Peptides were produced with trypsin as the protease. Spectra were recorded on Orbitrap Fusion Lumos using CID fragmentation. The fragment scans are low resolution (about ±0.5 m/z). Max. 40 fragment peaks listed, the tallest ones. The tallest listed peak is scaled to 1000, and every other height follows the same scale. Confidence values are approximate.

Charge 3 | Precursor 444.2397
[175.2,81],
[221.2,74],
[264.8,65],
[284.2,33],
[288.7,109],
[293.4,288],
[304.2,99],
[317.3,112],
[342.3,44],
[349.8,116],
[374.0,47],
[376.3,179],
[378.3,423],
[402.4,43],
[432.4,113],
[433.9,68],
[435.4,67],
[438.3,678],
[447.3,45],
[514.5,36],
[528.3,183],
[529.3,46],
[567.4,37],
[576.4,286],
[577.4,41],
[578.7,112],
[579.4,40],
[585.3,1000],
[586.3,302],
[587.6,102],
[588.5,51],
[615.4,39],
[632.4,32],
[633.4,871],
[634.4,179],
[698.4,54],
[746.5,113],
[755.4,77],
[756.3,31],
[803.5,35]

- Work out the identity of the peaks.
  m/z 175.2: y1 +R
m/z 304.2: y2 +E
m/z 221.2: y3++ +H
m/z 528.3: y4 +S
m/z 264.8: y4++
m/z 585.3: y5 +G
m/z 293.4: y5++
m/z 698.4: y6 +L
m/z 349.8: y6++
m/z 755.4: y7 +G
m/z 378.3: y7++
m/z 376.3: b1 +(+304.21)-A
m/z 447.3: b2 +A
m/z 576.4: b3 +E
m/z 288.7: b3++
m/z 633.4: b4 +G
m/z 317.3: b4++
m/z 746.5: b5 +L
m/z 374.0: b5++
m/z 803.5: b6 +G
m/z 402.4: b6++
m/z 514.5: b8++ +SH
m/z 578.7: b9++ +E
m/z 284.2: y5-H2O++
m/z 615.4: b4-H2O
m/z 438.3: p-H2O+++
m/z 529.3: y4 isotope
m/z 577.4: b3 isotope
m/z 586.3: y5 isotope
m/z 634.4: b4 isotope
m/z 756.3: y7 isotope

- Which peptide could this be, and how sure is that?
  * (+304.21)-AAEGLGSHER	99%

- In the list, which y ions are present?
  y1, y2, y3, y4, y5, y6 and y7.

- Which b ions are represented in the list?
  b1, b2, b3, b4, b5, b6, b8 and b9.

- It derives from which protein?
  Calpain-2 catalytic subunit (Capn2, Q07009), residues 14 to 23.